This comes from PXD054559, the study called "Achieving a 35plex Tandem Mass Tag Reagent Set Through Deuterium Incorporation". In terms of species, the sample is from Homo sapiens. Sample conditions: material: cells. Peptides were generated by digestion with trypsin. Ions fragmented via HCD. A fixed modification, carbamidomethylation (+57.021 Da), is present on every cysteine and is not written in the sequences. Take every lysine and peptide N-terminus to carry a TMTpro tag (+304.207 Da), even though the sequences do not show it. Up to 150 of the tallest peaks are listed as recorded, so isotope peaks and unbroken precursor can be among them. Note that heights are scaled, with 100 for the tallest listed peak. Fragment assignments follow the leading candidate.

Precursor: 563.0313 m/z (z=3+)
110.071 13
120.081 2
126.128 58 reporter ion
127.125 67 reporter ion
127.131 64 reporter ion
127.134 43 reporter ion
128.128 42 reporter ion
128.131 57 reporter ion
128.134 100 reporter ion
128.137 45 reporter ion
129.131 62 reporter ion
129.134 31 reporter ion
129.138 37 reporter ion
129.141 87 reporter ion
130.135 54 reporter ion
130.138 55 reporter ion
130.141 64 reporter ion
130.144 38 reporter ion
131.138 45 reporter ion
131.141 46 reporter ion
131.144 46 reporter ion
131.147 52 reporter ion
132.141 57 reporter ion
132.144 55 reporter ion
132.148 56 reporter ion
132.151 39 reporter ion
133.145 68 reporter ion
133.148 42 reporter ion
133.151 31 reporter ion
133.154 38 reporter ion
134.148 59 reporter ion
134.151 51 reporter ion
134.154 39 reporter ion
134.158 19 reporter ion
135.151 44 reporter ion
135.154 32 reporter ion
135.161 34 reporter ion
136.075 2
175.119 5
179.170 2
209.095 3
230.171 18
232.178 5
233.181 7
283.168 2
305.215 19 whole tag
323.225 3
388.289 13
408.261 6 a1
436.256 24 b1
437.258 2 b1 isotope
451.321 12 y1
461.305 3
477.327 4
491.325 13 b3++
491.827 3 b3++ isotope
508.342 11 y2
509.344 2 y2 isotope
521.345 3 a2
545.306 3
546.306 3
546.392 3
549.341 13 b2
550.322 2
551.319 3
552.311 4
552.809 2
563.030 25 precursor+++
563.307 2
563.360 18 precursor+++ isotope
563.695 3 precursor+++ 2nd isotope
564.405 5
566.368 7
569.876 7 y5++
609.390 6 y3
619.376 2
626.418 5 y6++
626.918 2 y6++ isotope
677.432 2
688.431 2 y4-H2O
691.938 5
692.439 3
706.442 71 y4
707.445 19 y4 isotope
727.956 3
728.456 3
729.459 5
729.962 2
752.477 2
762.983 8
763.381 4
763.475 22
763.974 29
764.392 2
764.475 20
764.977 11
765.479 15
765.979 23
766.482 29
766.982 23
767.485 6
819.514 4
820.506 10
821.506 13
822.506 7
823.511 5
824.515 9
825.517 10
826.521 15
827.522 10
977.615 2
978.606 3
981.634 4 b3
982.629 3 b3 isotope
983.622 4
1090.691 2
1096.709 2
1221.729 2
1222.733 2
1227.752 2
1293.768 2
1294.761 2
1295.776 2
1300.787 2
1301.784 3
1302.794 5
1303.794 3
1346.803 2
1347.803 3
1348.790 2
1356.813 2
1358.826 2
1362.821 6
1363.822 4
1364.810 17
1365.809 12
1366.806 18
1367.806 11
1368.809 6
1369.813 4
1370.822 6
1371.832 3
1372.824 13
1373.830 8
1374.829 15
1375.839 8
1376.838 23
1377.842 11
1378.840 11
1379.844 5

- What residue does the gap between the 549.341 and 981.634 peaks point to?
  The peaks are 432.293 apart, matching lysine (K) with a TMTpro tag with residue mass 432.302.

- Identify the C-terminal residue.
  Lysine [K].

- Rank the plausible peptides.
  MLKPTGK
Match confidence: 0.99
Alternative assignments: none

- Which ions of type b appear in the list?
  b1, b2 and b3.